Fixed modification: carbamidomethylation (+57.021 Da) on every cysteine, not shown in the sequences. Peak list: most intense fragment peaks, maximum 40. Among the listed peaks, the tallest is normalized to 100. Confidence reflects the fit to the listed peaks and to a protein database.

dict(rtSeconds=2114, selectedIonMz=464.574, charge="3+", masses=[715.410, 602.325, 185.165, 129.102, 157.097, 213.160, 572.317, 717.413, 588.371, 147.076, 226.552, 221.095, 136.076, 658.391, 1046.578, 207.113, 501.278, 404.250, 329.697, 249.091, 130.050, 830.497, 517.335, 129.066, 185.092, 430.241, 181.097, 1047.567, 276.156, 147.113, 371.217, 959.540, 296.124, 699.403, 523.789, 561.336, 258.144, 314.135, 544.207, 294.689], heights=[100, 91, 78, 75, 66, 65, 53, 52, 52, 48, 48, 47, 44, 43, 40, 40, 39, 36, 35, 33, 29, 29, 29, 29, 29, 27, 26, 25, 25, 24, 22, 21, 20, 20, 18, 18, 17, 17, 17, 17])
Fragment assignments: 129.102 = y1-H2O, 147.113 = y1, 185.092 = b2-CH4SO, 221.095 = a2, 249.091 = b2, 258.144 = y2-H2O, 276.156 = y2, 294.689 = y5 2+, 296.124 = PSE-H2O internal, 314.135 = PSE internal, 404.250 = y3, 517.335 = y4, 523.789 = y9 2+, 544.207 = b5-H2O, 572.317 = y10 2+, 588.371 = y5, 699.403 = y6-H2O, 717.413 = y6, 830.497 = y7, 959.540 = y8, 1046.578 = y9
Candidate: M(ox)TPSELEALKEK
Est. probability: 99%
Not ruled out: -
Modifications: oxidation on M1; Chemical formula: C59H102N14O22S; Calculated mass: 1390.7014 Da; Share of listed intensity explained: 43%; Bond coverage: 10 of 11; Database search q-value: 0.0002; Protein's organism: Fervidobacterium changbaicum; Precursor neutral mass: 1390.700 Da; Residues the ladder does not order: M1-T2
Probable co-eluting peptide: VLITAGPTR/2 at m/z 464.28, with 213.160 = b2, 430.241 = y4, 501.278 = y5, 602.325 = y6, 715.410 = y7

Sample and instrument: The biological source of the sample is Fervidobacterium changbaicum. Conditions of this sample: strain: CBS-1; genome: CP026721. enzyme=trypsin. Spectra from Orbitrap Exploris 480.